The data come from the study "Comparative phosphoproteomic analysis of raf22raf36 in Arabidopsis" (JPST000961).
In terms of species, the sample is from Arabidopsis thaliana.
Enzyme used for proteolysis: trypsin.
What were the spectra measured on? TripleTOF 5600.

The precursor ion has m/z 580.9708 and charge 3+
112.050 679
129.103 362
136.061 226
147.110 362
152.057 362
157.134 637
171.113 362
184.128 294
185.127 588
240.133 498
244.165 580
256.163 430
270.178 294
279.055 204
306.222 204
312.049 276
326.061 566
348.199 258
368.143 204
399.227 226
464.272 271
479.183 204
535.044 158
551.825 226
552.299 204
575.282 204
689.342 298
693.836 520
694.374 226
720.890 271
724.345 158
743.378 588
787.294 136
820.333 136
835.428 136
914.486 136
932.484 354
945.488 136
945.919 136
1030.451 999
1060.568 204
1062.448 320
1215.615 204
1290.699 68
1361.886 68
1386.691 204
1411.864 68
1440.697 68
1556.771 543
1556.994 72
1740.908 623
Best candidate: ALAVVEKPIEEHT(ph)PK
Match confidence: 99%
Mods: phosphorylation on T13; Calculated monoisotopic mass: 1739.8859 Da; Precursor error: +2.7 ppm; Explained intensity: 47%; Bonds covered: 8 of 14; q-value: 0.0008; Measured neutral mass: 1739.891 Da; Residues whose order the peaks leave open: V5-K7, P8-I9, E10-T13
Matched peaks: 147.110 y1, 244.165 y2, 820.333 y6, 1030.451 y8, 1386.691 y11, 693.836 y11++, 743.378 y12++, 1556.771 y13, 835.428 y14++, 185.127 b2, 256.163 b3, 129.103 y1-H2O, 932.484 y8-H3PO4, 1060.568 y9-H3PO4, 694.374 y12-H3PO4++, 157.134 a2, 171.113 internal-AV